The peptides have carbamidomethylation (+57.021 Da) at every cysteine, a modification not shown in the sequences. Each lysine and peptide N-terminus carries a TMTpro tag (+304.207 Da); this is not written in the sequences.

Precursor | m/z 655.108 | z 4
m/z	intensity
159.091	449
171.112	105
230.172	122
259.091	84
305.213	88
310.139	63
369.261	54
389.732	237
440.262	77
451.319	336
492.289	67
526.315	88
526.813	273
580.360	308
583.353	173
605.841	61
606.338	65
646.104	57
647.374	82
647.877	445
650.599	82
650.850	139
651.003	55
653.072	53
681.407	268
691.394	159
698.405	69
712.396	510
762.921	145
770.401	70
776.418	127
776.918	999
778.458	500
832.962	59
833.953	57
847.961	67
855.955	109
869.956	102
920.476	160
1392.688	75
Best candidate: KGEELEEEWTPTEK
Assignment confidence: 99%
Modified residues: only the fixed ones
Formula: C98[13C]21H188N20[15N]6O38
Intensity explained: 75%
Taxon: Homo sapiens
Precursor neutral mass: 2616.403 Da
Order not shown by the fragments: G2-E4
Fragment ions: {"Imm-W": 159.09, "int. EE": 259.09, "cleaved tag": 305.21, "b1++": 369.26, "y4++": 389.73, "y5++": 440.26, "y1": 451.32, "b4++": 526.81, "y2": 580.36, "b5++": 583.35, "b6++": 647.88, "precursor-H2O++++": 650.60, "precursor-NH3++++": 650.85, "y3": 681.41, "b7++": 712.40, "b8++": 776.92, "y4": 778.46, "b9++": 869.96, "b10++": 920.48}

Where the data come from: This one is from Homo sapiens. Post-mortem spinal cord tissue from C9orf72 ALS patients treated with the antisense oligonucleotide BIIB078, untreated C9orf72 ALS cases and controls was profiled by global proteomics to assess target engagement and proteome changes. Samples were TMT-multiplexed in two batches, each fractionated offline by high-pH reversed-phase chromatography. Conditions of this sample: run type: fraction series; material: spinal cord tissue; extract: high-pH reversed-phase peptide fraction; fraction: 55. The proteins had been digested by trypsin. The instrument in this experiment was Orbitrap Astral; ions were fragmented by HCD.